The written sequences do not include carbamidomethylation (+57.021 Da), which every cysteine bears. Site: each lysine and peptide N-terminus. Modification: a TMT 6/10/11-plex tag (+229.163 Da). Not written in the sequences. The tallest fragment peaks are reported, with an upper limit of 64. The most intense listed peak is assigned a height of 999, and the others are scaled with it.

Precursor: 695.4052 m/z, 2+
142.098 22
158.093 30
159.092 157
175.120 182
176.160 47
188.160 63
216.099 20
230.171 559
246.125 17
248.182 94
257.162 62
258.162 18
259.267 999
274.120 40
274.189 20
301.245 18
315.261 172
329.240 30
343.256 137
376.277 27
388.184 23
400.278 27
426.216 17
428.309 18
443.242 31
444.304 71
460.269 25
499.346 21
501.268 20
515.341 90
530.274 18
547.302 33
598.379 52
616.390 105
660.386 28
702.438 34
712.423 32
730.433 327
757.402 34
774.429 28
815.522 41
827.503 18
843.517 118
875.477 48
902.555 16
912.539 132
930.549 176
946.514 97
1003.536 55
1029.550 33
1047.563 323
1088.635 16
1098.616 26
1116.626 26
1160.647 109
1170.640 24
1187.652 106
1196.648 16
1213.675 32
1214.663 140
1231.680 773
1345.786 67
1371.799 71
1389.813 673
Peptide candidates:
1) ITATNISWVR | 0.99
PTMs: only the fixed ones
Mass error: -1.5 ppm
Cleavages seen: 9 of 9
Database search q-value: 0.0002
From protein: tRNA-specific 2-thiouridylase MnmA (mnmA, O35020)
Residues: 284-293
Measured neutral mass: 1388.796 Da
Order taken from the database: none
Fragment ions:
m/z 175.12: y1
m/z 274.19: y2
m/z 460.27: y3
m/z 547.30: y4
m/z 660.39: y5
m/z 774.43: y6
m/z 875.48: y7
m/z 946.51: y8
m/z 1047.56: y9
m/z 343.26: b1
m/z 444.30: b2
m/z 515.34: b3
m/z 616.39: b4
m/z 730.43: b5
m/z 843.52: b6
m/z 930.55: b7
m/z 1116.63: b8
m/z 158.09: y1-NH3
m/z 257.16: y2-NH3
m/z 443.24: y3-NH3
m/z 530.27: y4-NH3
m/z 757.40: y6-NH3
m/z 1029.55: y9-H2O
m/z 598.38: b4-H2O
m/z 712.42: b5-H2O
m/z 912.54: b7-H2O
m/z 1098.62: b8-H2O
m/z 315.26: a1
m/z 702.44: a5
m/z 815.52: a6
m/z 902.56: a7
m/z 1088.64: a8
m/z 1389.81: precursor
m/z 388.18: TATN internal
m/z 159.09: Imm-W
m/z 230.17: whole tag

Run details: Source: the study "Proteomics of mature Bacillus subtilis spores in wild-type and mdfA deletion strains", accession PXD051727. Sample organism: Bacillus subtilis PY79. Sample details: strain: PY79; material: mature spores; extract: high pH reversed-phase peptide fraction; fraction: 8. Enzymatic digestion was performed using trypsin. MS instrument: Orbitrap Fusion.